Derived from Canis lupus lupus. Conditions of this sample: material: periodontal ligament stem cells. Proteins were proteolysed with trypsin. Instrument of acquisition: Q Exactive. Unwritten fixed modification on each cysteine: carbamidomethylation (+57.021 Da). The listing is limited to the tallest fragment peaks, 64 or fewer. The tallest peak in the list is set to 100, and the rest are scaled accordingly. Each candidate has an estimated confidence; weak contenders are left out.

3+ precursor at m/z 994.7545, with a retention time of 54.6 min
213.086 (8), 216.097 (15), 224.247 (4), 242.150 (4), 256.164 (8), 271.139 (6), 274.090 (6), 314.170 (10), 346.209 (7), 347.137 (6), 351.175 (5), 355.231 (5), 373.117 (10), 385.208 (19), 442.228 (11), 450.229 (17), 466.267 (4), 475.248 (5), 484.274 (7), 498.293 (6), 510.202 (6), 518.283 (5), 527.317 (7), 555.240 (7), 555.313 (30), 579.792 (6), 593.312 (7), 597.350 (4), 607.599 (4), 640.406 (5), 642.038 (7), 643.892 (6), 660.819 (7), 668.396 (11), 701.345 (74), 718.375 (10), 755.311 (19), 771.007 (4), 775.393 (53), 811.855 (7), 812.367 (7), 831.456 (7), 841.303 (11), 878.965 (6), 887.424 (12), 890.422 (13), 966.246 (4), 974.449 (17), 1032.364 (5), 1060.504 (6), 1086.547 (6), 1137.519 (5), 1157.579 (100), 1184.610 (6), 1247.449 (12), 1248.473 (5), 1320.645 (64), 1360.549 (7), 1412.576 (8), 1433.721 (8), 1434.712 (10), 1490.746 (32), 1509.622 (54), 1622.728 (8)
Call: SQMYDTDYDQILPDCYSWPEEAQK - 99%
Modified residues: only the fixed ones; Calculated mass: 2981.2372 Da; Precursor mass error: +1.5 ppm; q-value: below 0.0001; Precursor neutral mass: 2981.242 Da
Ion assignments: 216.097 [b2], 346.209 [y3], 347.137 [b3], 351.175 [y6 2+], 355.231 [int QIL], 373.117 [int PDC], 475.248 [y4], 510.202 [b4], 555.240 [int PEEAQ], 701.345 [y6], 755.311 [y12 2+], 811.855 [y13 2+], 841.303 [b7], 887.424 [y7], 974.449 [y8], 1137.519 [y9], 1247.449 [b10], 1360.549 [b11], 1412.576 [y11], 1509.622 [y12], 1622.728 [y13]
Probably co-isolated: AIAELGIYPAVDPLDSTSR, charge 2, m/z 994.52; its peaks: 256.164 [b3], 385.208 [b4], 450.229 [y4], 498.293 [b5], 555.313 [b6], 668.396 [b7], 775.393 [y7], 831.456 [b8], 890.422 [y8], 1157.579 [y11], 1320.645 [y12], 1433.721 [y13], 1490.746 [y14]